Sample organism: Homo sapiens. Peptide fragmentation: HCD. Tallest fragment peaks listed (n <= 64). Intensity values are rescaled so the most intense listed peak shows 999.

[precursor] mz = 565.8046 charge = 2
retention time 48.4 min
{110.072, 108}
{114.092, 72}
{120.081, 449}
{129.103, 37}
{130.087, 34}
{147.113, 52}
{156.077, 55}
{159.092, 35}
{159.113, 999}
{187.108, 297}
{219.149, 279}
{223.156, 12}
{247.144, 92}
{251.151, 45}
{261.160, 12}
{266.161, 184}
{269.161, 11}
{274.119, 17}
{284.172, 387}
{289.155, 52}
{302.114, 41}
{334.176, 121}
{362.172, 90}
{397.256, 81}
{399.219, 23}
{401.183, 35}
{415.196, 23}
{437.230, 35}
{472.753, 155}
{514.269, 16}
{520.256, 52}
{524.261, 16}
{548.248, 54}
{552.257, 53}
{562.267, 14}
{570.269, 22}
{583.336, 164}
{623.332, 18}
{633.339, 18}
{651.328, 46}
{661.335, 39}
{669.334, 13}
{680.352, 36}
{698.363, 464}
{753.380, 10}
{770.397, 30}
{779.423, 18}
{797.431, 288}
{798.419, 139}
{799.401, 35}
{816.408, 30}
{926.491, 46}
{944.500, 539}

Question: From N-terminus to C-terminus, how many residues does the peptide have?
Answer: Number of residues: 9.

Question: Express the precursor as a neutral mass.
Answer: Take the m/z, subtract 1.00728, multiply what remains by 2, and you get 1129.595 Da.

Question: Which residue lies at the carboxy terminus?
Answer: K, that is, lysine.

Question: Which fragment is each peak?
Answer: Imm-H = 110.072, Imm-F = 120.081, y1-18 = 129.103, y1-17 = 130.087, y1 = 147.113, Imm-W = 159.092, a2 = 159.113, b2 = 187.108, int(VF-28) = 219.149, int(IH-28) = 223.156, int(VF) = 247.144, int(IH) = 251.151, y2-18 = 266.161, int(DW-28) = 274.119, y2 = 284.172, int(DW) = 302.114, b3 = 334.176, int(FVD) = 362.172, y3 = 397.256, y6^2 = 399.219, int(VDW) = 401.183, int(DWI) = 415.196, int(WIH) = 437.230, y7^2 = 472.753, int(VDWI) = 514.269, int(FVDW) = 548.248, int(DWIH) = 552.257, y4 = 583.336, y5-18 = 680.352, y5 = 698.363, y6-18 = 779.423, y6 = 797.431, y7-18 = 926.491, y7 = 944.500

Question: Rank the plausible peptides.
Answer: {"SVFVDWIHK": "very strong"}

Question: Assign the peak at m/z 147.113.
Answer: m/z 147.113 = y1; the last residue (K), charge 1+.

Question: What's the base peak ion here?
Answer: m/z 159.113, ion a2, the first 2 residues (SV), charge 1+, minus CO.

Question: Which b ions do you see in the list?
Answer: b2 and b3.

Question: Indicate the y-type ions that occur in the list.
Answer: y1, y2, y3, y4, y5, y6 and y7.